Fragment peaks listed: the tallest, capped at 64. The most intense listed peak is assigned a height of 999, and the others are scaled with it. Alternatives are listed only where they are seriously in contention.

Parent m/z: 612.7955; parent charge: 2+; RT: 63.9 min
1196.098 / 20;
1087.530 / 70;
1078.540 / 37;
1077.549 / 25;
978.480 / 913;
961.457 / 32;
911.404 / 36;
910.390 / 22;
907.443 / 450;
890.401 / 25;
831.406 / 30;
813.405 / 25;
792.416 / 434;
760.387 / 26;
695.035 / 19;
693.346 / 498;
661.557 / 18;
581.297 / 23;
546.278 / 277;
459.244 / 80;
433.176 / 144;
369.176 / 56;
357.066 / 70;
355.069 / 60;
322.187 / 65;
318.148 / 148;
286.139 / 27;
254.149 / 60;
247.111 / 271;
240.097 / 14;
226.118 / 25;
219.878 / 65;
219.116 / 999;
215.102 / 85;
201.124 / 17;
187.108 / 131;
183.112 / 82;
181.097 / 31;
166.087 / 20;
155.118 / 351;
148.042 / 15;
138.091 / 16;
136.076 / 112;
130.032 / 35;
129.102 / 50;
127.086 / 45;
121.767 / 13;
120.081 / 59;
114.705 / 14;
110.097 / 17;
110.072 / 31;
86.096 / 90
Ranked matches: {"M(ox)VADVFSHRF": 0.99}
Modified residues: oxidation on M1
Monoisotopic mass: 1223.5757 Da
Error: +0.6 ppm
Backbone bonds with an ion: 9 of 9
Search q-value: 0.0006
Taxon: Homo sapiens
Precursor neutral mass: 1223.576 Da
Order not fixed by the main ion series: none
Peak annotations: 110.072: Imm-H | 120.081: Imm-F | 166.087: y(1) | 183.112: b(2)-CH4SO | 187.108: int. DV-CO | 215.102: int. DV | 219.116: a(2) | 247.111: b(2) | 254.149: b(3)-CH4SO | 286.139: int. VAD | 318.148: b(3) | 322.187: y(2) | 369.176: b(4)-CH4SO | 433.176: b(4) | 459.244: y(3) | 546.278: y(4) | 693.346: y(5) | 792.416: y(6) | 907.443: y(7) | 961.457: y(8)-NH3 | 978.480: y(8) | 1077.549: y(9)

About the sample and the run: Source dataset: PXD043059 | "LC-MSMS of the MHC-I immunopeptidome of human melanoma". The sample material stems from Homo sapiens. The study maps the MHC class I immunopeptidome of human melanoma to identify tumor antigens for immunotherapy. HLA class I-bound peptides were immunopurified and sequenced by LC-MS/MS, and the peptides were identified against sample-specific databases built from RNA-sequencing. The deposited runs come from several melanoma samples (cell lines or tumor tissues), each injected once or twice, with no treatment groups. Sample conditions: extract: MHC class I immunoprecipitated peptides. Was there a digestion step? No, the peptides were measured without protease treatment. These spectra were measured on orbitrap.